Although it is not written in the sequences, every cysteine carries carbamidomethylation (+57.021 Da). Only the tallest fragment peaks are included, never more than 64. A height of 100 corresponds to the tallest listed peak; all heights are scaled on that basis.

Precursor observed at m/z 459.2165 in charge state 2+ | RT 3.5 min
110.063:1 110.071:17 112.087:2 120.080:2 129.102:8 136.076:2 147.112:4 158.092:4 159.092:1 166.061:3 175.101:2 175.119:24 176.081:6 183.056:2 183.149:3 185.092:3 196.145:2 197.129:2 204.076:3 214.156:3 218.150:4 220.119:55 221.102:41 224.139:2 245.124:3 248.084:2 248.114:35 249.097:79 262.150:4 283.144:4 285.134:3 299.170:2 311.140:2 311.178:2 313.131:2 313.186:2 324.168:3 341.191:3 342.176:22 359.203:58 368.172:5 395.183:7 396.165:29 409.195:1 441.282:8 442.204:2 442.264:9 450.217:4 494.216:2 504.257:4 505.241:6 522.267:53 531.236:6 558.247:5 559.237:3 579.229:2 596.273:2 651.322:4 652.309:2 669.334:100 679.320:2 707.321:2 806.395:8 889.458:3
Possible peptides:
#1 [-17.0265]-QHFYPSR (confidence 99%)
Modifications: cyclisation to pyroglutamate on the N-terminus
Calculated mass: 916.4192 Da
Matched intensity: 72%
Observed mass: 916.418 Da
Order not shown by the fragments: none
Peak identities: 110.07 H immonium | 112.09 R-NH3 immonium | 120.08 F immonium | 136.08 Y immonium | 158.09 y1-NH3 | 175.12 y1 | 185.09 int(PS) | 221.10 a2 | 245.12 y2-NH3 | 249.10 b2 | 262.15 y2 | 283.14 int(FY-CO) | 285.13 int(HF) | 311.14 int(FY) | 341.19 y3-H2O | 342.18 y3-NH3 | 359.20 y3 | 368.17 a3 | 395.18 y6-NH3++ | 396.17 b3 | 450.22 p-H2O++ | 504.26 y4-H2O | 505.24 y4-NH3 | 522.27 y4 | 651.32 y5-H2O | 652.31 y5-NH3 | 669.33 y5 | 806.40 y6

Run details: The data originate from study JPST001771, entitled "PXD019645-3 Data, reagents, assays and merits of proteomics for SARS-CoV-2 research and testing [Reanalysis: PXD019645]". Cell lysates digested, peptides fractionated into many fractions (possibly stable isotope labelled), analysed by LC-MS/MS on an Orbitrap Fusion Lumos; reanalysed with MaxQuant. Protease: trypsin. Which instrument? Orbitrap Fusion Lumos.